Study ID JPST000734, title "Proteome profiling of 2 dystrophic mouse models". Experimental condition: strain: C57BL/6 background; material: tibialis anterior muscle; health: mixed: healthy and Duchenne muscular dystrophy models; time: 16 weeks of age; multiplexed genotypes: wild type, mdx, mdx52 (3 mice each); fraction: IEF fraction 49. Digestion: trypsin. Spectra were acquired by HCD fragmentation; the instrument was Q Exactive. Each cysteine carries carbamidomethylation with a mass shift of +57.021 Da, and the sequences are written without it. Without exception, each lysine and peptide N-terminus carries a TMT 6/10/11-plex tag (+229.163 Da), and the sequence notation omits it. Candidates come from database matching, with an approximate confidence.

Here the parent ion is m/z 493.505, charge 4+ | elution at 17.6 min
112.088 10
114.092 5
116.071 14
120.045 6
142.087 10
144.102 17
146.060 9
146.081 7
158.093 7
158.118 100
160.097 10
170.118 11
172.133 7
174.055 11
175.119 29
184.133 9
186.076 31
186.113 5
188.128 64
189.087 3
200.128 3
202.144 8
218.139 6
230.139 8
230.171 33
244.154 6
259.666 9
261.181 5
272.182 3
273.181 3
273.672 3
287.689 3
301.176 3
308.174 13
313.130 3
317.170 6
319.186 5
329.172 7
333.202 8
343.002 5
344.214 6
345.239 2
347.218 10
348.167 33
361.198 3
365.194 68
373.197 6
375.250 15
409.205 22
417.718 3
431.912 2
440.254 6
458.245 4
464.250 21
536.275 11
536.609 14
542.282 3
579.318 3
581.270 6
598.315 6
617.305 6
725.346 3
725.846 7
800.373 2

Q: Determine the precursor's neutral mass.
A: Take the m/z, subtract 1.00728, multiply what remains by 4, and you get 1969.991 Da.

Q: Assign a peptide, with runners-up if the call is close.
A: NRDSDKTDTDW[+3.9949]R
Est. probability: 90%

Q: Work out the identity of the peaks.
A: 112.088 imm(R-NH3) | 158.093 y1-NH3 | 175.119 y1 | 230.171 cleaved tag | 308.174 b3++ | 344.214 b1 | 348.167 y2-NH3 | 365.194 y2 | 409.205 b5++ | 464.250 b8+++ | 536.275 b10+++ | 536.609 b10+++ 13C | 579.318 b6-NH3++ | 581.270 y4 | 598.315 b3-NH3 | 800.373 b5-NH3

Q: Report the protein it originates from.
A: Eukaryotic translation initiation factor 4B (Eif4b, Q8BGD9), residues 189 to 200.